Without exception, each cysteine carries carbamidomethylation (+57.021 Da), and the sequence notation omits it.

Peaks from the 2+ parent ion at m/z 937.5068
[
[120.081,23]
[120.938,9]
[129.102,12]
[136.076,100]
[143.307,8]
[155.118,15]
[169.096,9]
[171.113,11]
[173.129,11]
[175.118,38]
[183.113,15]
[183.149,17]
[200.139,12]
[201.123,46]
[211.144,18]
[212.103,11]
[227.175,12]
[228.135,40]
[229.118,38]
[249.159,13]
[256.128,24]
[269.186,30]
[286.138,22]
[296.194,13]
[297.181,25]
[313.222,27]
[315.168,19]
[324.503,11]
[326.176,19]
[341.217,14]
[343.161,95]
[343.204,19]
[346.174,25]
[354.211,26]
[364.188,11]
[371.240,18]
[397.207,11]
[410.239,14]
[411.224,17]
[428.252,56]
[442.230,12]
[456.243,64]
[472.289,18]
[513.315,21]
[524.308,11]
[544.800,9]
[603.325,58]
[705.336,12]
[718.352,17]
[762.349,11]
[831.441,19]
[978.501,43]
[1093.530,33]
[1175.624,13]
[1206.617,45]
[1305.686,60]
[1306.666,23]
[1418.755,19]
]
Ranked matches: {"DLGGLIVIDFIDMTPVR": "almost certain"}
Modifications: none; Elemental formula: C85H140N20O25S; Explained intensity: 56%; Cleavages seen: 14 of 16; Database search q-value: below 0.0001; Taxon: Proteus mirabilis; Neutral mass: 1872.999 Da
Annotated peaks: 120.081 = F immonium, 171.113 = LG internal, 175.118 = y1, 201.123 = a2, 227.175 = LI internal, 228.135 = LGG internal, 229.118 = b2, 286.138 = b3, 341.217 = LGGL internal, 343.161 = b4, 354.211 = y3-NH3, 371.240 = y3, 428.252 = a5, 456.243 = b5, 472.289 = y4, 603.325 = y5, 718.352 = y6, 831.441 = y7, 978.501 = y8, 1093.530 = y9, 1206.617 = y10, 1305.686 = y11, 1418.755 = y12

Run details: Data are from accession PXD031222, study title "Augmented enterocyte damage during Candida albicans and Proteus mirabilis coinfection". The study covers Candida albicans and Proteus mirabilis HI4320. Experimental condition: strain: HI4320; medium: KBM cell culture medium; treatment: none (unconditioned medium); time: 5 h. Peptides were produced with trypsin as the protease. Mass spectrometer: Q Exactive HF.